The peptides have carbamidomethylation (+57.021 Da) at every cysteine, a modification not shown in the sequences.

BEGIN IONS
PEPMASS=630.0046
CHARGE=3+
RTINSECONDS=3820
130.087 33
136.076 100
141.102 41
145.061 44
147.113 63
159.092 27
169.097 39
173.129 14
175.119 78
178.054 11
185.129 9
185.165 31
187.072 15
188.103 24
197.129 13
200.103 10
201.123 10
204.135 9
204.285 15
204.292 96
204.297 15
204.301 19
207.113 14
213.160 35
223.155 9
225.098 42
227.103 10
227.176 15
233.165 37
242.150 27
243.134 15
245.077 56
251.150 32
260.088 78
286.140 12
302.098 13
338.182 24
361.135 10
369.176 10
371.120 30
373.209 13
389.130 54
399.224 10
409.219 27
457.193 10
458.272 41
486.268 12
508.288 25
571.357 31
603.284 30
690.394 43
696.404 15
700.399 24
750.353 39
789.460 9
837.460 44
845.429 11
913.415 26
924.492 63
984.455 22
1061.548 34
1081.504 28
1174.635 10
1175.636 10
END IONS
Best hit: SGDEILVLHSHELPSVR [0.99]
Molecular formula: C82H134N24O27
Bond coverage: 11 of 16
Observed mass: 1886.992 Da
Annotated peaks: {"175.119": "y1", "458.272": "y4", "571.357": "y5", "700.399": "y6", "837.460": "y7", "924.492": "y8", "1061.548": "y9", "1174.635": "y10", "145.061": "b2", "260.088": "b3", "389.130": "b4", "371.120": "b4-H2O", "361.135": "a4", "302.098": "internal GDE", "338.182": "internal LHS", "1175.636": "y10 M+1"}

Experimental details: Peptides were generated by digestion with trypsin. Spectra were acquired on Q Exactive.